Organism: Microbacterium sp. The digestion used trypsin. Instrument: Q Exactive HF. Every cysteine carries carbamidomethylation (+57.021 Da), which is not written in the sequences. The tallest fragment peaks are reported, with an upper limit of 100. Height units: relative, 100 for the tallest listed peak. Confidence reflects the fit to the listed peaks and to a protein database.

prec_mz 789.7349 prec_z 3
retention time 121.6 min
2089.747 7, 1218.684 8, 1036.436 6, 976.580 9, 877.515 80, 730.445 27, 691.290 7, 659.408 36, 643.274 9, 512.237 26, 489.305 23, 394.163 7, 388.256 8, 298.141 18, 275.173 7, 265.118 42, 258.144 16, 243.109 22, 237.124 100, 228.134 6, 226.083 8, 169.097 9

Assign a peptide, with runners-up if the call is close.
TYEPAEVDMINQVFAGLTLQK
Probability: 0.99

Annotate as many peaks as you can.
| m/z | ion |
|---|---|
| 169.097 | internal PA |
| 228.134 | internal IN |
| 237.124 | a2 |
| 243.109 | internal NQ |
| 258.144 | y2-NH3 |
| 265.118 | b2 |
| 275.173 | y2 |
| 298.141 | internal EPA |
| 388.256 | y3 |
| 394.163 | b3 |
| 489.305 | y4 |
| 512.237 | internal PAEVD |
| 643.274 | internal PAEVDM |
| 659.408 | y6 |
| 691.290 | b6 |
| 730.445 | y7 |
| 877.515 | y8 |
| 976.580 | y9 |
| 1036.436 | b9 |
| 1218.684 | y11 |

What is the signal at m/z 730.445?
m/z 730.445, ion y7, the last 7 residues (AGLTLQK), charge 1+.

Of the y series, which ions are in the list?
y2, y3, y4, y6, y7, y8, y9 and y11.

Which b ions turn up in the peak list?
b2, b3, b6 and b9.

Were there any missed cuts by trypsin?
None present.